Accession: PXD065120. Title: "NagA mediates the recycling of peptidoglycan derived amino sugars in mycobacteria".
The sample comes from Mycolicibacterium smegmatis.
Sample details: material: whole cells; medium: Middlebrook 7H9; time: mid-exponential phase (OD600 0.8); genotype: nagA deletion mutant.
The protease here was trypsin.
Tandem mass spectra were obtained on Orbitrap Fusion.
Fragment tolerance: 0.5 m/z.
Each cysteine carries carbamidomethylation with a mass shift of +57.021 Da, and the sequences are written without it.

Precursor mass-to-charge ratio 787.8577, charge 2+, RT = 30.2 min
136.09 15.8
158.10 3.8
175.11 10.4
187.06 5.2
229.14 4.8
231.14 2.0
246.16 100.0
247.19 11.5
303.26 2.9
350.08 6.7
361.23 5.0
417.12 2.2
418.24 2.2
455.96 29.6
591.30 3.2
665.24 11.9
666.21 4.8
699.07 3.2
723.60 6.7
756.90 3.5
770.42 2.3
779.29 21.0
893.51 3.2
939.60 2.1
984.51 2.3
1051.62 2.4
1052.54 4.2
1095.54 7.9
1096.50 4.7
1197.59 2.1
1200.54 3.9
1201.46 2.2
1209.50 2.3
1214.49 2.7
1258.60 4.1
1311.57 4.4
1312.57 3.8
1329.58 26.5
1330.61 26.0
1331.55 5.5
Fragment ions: {"y1+": 175.11, "y2+": 246.16, "y3+": 361.23, "y5+": 591.30, "y7++": 455.96, "b2+": 187.06, "b3+": 350.08, "b6+": 665.24, "b8+": 984.51, "b10+": 1214.49, "b11+": 1329.58, "y1-NH3+": 158.10, "y2-NH3+": 229.14, "y7-NH3+": 893.51, "y9-NH3+": 1095.54, "b10-NH3+": 1197.59, "b11-H2O+": 1311.57, "imm Y": 136.09, "b6+ M+1": 666.21, "y9-NH3+ M+1": 1096.50, "b11+ M+1": 1330.61}
Sequence: EGYISDYRTEDAR [secure]
Theoretical neutral mass: 1573.7009 Da; Share of listed intensity explained: 76%; Bond coverage: 7 of 12; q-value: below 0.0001; Protein: Small ribosomal subunit protein uS8 (rpsH, A0QSG3)